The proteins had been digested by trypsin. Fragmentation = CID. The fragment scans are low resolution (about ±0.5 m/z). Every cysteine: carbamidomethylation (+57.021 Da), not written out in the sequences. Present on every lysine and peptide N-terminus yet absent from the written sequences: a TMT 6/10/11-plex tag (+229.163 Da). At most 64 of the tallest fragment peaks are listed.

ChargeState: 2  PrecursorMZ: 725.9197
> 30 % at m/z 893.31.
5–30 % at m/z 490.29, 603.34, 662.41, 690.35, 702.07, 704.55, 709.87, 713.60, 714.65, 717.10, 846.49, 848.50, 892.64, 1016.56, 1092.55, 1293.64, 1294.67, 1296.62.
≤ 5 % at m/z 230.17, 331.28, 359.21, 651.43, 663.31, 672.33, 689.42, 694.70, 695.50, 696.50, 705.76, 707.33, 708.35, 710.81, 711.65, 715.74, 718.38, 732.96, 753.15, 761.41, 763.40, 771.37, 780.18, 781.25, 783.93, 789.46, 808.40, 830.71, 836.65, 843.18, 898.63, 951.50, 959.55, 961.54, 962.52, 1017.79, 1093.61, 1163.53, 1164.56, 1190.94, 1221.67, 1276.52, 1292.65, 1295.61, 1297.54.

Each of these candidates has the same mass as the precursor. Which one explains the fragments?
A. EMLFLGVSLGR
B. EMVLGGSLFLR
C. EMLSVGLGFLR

Selected: C, EMLSVGLGFLR.

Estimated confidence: confident
Ion assignments:
a1+: 331.28
b1+: 359.21
b2+: 490.29
b3+: 603.34
b4-H2O+: 672.33
b4+: 690.35
precursor-H2O++: 717.10
b5-H2O+: 771.37
b5+: 789.46
b6+: 846.49
y8+: 848.50
b7+: 959.55
y9+: 961.54
y9+ M+1: 962.52
b8+: 1016.56
y10+: 1092.55
y10+ M+1: 1093.61